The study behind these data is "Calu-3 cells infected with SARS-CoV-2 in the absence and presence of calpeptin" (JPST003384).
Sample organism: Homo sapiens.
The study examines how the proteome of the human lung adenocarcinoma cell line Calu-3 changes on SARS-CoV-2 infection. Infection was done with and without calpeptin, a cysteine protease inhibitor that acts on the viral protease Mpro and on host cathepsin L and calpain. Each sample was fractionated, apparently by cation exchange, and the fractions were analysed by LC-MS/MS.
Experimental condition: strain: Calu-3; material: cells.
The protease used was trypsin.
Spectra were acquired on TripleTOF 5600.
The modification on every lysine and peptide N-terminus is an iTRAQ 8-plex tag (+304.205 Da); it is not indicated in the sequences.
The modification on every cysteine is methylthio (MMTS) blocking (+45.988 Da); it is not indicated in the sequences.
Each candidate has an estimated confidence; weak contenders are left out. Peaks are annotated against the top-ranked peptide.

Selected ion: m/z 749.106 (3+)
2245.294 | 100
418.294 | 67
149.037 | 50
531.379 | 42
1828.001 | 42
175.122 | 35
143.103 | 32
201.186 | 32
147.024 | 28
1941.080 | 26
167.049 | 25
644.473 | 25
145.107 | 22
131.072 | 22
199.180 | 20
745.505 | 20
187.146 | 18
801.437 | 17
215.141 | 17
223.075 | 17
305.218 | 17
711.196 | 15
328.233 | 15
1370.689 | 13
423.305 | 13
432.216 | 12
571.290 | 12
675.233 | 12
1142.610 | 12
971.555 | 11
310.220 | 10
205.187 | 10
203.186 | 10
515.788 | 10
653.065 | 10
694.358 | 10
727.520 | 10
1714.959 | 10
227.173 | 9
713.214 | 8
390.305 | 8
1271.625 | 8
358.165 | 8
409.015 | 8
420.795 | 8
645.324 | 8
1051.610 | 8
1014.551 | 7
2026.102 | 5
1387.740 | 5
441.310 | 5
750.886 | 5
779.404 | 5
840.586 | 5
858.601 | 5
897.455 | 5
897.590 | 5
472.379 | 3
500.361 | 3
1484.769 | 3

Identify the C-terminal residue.
It is arginine (R).

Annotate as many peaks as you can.
175.12 -> y1, 432.22 -> y3, 515.79 -> y8^2, 1387.74 -> y11, 694.36 -> y11^2, 801.44 -> y13^2, 1714.96 -> y14, 1828.00 -> y15, 418.29 -> b1, 531.38 -> b2, 644.47 -> b3, 745.51 -> b4, 858.60 -> b5, 571.29 -> y4-NH3, 1271.63 -> y10-NH3, 1370.69 -> y11-NH3, 727.52 -> b4-H2O, 840.59 -> b5-H2O, 390.31 -> a1, 358.17 -> int VEE, 441.31 -> int LITI

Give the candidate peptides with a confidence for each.
* ILITIVEEVETLRQER - secure, 99%